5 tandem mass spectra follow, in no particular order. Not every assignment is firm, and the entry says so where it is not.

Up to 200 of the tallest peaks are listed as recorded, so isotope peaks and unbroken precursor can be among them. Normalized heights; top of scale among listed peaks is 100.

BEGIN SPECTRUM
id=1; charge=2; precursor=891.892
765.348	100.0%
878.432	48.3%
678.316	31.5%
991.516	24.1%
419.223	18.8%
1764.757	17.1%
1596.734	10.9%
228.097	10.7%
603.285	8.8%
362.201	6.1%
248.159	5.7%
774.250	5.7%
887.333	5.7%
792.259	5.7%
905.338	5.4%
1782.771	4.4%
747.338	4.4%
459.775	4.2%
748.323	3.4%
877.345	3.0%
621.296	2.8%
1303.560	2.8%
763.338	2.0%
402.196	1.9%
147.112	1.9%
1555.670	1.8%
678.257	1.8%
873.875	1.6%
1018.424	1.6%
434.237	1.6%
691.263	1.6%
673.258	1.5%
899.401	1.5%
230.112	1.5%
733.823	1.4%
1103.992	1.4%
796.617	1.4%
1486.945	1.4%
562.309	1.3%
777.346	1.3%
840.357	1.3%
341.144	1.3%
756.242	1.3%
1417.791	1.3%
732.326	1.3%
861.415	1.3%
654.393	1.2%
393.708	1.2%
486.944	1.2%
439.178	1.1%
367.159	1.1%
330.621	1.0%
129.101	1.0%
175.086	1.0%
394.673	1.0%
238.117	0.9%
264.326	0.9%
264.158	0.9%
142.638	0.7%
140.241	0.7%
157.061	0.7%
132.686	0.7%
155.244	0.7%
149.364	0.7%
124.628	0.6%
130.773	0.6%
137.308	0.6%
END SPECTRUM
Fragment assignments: none made
Proposed peptide: unassigned
Precursor neutral mass: 1781.769 Da

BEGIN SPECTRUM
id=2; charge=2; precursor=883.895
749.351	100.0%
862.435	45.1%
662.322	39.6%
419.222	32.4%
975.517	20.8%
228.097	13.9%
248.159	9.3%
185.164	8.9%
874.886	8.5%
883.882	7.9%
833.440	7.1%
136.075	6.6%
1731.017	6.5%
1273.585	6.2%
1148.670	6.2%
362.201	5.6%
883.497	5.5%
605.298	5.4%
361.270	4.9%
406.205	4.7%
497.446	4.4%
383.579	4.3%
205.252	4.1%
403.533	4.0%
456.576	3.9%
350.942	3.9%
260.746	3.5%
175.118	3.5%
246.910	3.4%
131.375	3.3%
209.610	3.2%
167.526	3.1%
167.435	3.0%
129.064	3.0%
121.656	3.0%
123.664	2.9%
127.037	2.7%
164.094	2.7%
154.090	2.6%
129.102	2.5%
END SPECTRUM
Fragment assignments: none made
Proposed peptide: no reliable match
Precursor neutral mass: 1765.775 Da

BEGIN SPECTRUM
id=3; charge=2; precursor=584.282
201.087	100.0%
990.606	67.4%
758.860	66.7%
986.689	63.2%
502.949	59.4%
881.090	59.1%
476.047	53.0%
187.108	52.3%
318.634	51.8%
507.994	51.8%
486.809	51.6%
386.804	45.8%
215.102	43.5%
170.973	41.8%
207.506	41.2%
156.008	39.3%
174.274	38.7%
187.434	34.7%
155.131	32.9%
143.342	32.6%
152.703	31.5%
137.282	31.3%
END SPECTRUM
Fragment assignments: none made
Proposed peptide: no peptide assigned
Precursor neutral mass: 1166.549 Da

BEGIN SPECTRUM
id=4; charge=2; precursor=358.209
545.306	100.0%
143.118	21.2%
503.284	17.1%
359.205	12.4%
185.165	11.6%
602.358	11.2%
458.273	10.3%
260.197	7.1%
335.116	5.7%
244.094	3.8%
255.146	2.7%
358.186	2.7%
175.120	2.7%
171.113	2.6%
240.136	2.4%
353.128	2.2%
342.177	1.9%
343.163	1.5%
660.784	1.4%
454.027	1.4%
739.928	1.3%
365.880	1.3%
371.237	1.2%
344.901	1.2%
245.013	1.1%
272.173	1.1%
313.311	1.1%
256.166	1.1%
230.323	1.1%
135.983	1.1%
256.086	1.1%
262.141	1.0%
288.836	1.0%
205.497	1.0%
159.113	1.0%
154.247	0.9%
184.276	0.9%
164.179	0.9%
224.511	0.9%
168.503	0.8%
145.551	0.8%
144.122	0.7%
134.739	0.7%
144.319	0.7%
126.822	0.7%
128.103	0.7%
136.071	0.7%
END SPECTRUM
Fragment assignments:
143.118	a2
144.122	a2 isotope
171.113	b2
175.120	y1
240.136	b3-H2O
255.146	y2-NH3
272.173	y2
342.177	y3-NH3
458.273	y4
545.306	y5
Proposed peptide: GISVSPR
ID confidence: 0.70
Lower-ranked matches: nothing close
Precursor neutral mass: 714.403 Da

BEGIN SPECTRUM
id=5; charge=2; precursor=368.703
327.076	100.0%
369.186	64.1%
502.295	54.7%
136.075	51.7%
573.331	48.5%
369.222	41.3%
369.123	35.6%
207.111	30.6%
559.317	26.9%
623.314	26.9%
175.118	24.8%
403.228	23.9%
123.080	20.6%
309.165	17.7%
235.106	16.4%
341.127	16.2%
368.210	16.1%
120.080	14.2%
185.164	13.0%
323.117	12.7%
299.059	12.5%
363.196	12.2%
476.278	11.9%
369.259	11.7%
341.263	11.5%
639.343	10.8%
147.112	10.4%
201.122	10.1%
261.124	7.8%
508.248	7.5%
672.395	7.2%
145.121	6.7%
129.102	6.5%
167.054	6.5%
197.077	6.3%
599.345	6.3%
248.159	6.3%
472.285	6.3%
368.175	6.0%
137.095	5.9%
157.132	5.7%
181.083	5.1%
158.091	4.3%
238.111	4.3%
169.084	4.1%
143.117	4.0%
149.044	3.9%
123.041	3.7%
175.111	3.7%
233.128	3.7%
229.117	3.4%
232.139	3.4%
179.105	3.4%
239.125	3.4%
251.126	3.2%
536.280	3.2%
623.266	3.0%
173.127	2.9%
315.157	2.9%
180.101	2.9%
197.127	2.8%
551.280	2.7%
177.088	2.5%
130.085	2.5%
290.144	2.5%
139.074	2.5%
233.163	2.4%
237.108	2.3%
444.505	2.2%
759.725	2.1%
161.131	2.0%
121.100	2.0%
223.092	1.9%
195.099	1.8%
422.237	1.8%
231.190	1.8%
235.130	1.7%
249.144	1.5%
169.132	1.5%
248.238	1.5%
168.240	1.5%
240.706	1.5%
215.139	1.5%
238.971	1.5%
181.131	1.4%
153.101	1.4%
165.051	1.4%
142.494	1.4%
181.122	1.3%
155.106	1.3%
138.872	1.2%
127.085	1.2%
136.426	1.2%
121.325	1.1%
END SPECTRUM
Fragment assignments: none made
Proposed peptide: no peptide assigned
Precursor neutral mass: 735.391 Da

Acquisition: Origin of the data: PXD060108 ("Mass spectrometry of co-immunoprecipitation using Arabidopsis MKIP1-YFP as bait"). Source organism: Arabidopsis thaliana. Protein digestion was performed with trypsin. Spectra from Q Exactive. Note that fragments of known charge are reported as if singly charged.